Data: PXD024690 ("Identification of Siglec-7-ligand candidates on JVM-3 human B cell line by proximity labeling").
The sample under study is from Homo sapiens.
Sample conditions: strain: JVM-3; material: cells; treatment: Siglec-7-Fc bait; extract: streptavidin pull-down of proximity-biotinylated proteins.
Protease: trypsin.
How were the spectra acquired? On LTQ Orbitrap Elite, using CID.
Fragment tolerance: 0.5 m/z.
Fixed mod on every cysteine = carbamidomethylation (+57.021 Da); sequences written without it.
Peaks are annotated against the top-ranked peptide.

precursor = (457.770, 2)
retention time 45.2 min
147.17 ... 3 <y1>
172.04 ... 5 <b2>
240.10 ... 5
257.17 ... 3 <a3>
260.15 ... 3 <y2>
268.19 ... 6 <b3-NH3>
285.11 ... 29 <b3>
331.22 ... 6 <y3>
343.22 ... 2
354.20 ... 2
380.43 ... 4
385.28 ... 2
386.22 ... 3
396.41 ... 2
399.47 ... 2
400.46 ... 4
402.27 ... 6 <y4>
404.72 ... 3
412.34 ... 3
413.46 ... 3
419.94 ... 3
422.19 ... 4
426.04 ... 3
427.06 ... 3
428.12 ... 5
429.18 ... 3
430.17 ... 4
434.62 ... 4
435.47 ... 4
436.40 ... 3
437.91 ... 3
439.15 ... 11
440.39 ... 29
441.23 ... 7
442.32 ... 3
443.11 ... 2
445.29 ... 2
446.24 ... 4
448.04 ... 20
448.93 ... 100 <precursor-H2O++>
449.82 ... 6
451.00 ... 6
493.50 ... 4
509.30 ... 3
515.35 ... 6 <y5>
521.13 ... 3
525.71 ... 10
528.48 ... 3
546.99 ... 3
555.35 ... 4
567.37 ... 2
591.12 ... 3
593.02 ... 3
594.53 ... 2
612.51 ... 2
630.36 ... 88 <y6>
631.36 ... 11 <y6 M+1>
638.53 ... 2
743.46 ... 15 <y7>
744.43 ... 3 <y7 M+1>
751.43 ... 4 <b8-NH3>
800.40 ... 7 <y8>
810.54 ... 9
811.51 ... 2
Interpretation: NGLS(fo)LAALK, fairly confident
PTMs: formylation on S4
Chemical formula: C40H71N11O13
Calculated monoisotopic mass: 913.5233 Da
Intensity explained: 57%
Bonds covered: 8 of 8
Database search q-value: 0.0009
From protein: Histone H1.5 (H1-5, P16401)
Protein positions: 58-66
Species: Homo sapiens
Neutral mass: 913.525 Da